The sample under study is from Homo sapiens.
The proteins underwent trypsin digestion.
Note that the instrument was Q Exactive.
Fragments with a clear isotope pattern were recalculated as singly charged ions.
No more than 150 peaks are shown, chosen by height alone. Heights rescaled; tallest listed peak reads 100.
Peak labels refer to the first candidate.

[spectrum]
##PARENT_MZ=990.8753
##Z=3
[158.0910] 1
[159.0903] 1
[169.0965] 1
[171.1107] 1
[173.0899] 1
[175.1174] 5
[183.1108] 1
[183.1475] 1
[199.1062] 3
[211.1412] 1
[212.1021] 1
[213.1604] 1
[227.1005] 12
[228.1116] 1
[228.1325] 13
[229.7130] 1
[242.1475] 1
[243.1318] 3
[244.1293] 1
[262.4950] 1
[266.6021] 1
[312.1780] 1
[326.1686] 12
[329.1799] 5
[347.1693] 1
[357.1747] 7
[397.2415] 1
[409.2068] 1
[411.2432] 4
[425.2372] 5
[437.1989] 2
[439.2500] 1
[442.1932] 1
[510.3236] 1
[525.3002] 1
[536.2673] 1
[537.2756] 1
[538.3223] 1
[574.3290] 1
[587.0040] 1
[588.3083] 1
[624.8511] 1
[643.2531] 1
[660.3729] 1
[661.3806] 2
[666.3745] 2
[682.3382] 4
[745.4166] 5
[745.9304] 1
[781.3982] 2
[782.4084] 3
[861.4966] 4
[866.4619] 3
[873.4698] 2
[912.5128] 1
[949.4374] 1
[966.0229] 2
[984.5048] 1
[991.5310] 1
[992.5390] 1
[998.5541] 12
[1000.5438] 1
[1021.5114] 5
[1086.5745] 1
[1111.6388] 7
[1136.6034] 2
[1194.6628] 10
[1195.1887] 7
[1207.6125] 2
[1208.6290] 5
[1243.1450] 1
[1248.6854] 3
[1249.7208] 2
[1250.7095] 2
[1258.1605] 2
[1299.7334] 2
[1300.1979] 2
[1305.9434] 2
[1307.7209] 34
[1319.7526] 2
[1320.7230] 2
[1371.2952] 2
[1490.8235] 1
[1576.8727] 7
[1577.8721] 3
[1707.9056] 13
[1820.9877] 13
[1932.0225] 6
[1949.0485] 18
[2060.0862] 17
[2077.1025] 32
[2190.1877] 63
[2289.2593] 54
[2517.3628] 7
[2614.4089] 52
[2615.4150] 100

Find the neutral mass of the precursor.
Taking the proton mass 1.00728 off the m/z and then multiplying by 3 gives 2969.604 Da.

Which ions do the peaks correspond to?
y1-NH3 158.09; GL internal 171.11; y1 175.12; EP-CO internal 199.11; EP internal 227.10; b3 228.13; LQ internal 242.15; LE internal 243.13; y2 312.18; PEV internal 326.17; a4 329.18; b4 357.17; y3 411.24; PEVV internal 425.24; PEVVL internal 538.32; y10++ 624.85; y11++ 660.37; y5 661.38; PEVVLQ internal 666.37; b7 682.34; y13++ 745.42; b8 781.40; y7 861.50; y17-H2O++ 966.02; y8 998.55; y9 1111.64; y21++ 1194.66; y10 1248.69; y23++ 1307.72; y14 1576.87; y14 iso1 1577.87; y15 1707.91; y16 1820.99; y17-NH3 1932.02; y17 1949.05; y18-NH3 2060.09; y18 2077.10; y19 2190.19; y20 2289.26; y22 2517.36; y23 2614.41; y23 iso1 2615.42

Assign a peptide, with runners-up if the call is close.
GGLEPEVVLQQLMSGLAHLHSLHIVHR
Reliability: very high, 99%

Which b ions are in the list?
b3, b4, b7 and b8.

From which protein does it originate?
Serine/threonine-protein kinase/endoribonuclease IRE2 (ERN2, Q76MJ5), residues 610 to 636.